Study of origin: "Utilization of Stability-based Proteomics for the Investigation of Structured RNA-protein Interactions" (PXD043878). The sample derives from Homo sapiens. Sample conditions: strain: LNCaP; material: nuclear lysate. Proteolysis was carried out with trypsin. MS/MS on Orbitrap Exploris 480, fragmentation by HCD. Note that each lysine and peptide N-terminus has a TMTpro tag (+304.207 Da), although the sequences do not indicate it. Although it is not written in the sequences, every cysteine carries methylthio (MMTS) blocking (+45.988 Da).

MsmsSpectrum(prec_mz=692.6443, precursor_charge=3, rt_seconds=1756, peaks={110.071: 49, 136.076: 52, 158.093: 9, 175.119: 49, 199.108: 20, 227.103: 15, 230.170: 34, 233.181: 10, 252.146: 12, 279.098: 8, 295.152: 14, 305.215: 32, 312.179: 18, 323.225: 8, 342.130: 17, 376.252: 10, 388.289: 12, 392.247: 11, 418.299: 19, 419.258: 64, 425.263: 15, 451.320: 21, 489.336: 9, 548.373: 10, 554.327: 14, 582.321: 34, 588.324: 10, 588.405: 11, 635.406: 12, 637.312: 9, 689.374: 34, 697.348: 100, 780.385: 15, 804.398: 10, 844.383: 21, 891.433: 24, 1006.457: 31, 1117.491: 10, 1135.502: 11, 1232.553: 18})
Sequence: NYDM[Oxidation]PEDSDTYLHR
Estimated probability: 0.99
PTMs: oxidation on M4
Calculated mass: 2074.9227 Da
Precursor error: -5.6 ppm
Intensity explained: 79%
Termini: one end was not made by the enzyme
Peak labels: H immonium at 110.071, Y immonium at 136.076, y1-NH3 at 158.093, y1 at 175.119, PE-CO internal at 199.108, PE internal at 227.103, YD internal at 279.098, y2-NH3 at 295.152, cleaved tag at 305.215, y2 at 312.179, PED internal at 342.130, b1 at 419.258, y3 at 425.263, a2 at 554.327, b2 at 582.321, y4 at 588.324, y5 at 689.374, b3 at 697.348, b4-CH4SO at 780.385, y6 at 804.398, b4 at 844.383, y7 at 891.433, y8 at 1006.457, y9-H2O at 1117.491, y9 at 1135.502, y10 at 1232.553